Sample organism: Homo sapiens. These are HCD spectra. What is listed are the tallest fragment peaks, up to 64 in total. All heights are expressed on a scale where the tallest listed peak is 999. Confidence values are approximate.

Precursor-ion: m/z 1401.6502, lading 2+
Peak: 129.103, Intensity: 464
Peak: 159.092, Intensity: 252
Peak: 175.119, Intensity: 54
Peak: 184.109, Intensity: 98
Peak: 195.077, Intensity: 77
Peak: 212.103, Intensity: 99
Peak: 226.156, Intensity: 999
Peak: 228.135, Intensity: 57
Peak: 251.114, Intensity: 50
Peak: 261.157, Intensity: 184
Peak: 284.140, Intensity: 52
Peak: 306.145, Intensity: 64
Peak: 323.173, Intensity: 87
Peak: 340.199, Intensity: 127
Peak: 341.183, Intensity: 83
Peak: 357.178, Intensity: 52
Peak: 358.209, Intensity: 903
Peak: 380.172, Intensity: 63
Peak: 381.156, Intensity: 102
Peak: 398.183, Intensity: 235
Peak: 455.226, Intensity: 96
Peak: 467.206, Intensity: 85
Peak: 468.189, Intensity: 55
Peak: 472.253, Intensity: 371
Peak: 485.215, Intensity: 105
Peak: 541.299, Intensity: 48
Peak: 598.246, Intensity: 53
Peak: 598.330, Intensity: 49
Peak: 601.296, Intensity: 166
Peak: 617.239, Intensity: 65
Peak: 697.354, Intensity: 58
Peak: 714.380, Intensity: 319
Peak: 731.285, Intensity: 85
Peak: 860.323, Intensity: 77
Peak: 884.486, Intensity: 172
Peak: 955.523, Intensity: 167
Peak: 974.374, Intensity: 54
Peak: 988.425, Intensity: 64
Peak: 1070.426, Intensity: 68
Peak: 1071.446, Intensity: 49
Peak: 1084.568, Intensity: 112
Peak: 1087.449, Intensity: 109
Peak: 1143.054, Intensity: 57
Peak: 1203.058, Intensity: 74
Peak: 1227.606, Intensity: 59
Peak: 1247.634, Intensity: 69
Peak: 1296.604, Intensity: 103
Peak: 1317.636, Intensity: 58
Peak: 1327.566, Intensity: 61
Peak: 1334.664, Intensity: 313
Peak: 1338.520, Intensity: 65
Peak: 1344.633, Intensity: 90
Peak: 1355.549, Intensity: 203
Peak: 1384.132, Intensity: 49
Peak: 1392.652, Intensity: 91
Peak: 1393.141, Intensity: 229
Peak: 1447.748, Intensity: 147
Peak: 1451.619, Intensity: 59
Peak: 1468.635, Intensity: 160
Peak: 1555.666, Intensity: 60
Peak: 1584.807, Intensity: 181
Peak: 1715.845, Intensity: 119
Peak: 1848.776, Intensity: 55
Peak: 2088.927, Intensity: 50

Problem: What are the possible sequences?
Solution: NPWSMDENLMHISYEAGILENPKN
How sure: 99%
Alternatives: none found

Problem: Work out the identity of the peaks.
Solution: [(261.157, "y2+"), (358.209, "y3+"), (472.253, "y4+"), (601.296, "y5+"), (714.380, "y6+"), (884.486, "y8+"), (955.523, "y9+"), (1084.568, "y10+"), (1247.634, "y11+"), (1334.664, "y12+"), (1447.748, "y13+"), (1584.807, "y14+"), (1715.845, "y15+"), (1203.058, "y21++"), (1344.633, "y23++"), (212.103, "b2+"), (398.183, "b3+"), (485.215, "b4+"), (731.285, "b6+"), (860.323, "b7+"), (974.374, "b8+"), (1087.449, "b9+"), (1355.549, "b11+"), (1468.635, "b12+"), (1555.666, "b13+"), (988.425, "b17++"), (2088.927, "b18+"), (340.199, "y3-H2O+"), (341.183, "y3-NH3+"), (455.226, "y4-NH3+"), (697.354, "y6-NH3+"), (1317.636, "y12-NH3+"), (195.077, "b2-NH3+"), (380.172, "b3-H2O+"), (381.156, "b3-NH3+"), (467.206, "b4-H2O+"), (468.189, "b4-NH3+"), (598.246, "b5-H2O+"), (1070.426, "b9-NH3+"), (1338.520, "b11-NH3+"), (1451.619, "b12-NH3+"), (184.109, "a2+"), (1327.566, "a11+"), (1392.652, "precursor-H2O++"), (1393.141, "precursor-NH3++"), (226.156, "int. PK"), (228.135, "int. NL"), (284.140, "int. PW"), (357.178, "int. ENL"), (617.239, "int. PWSMD"), (159.092, "immonium W")]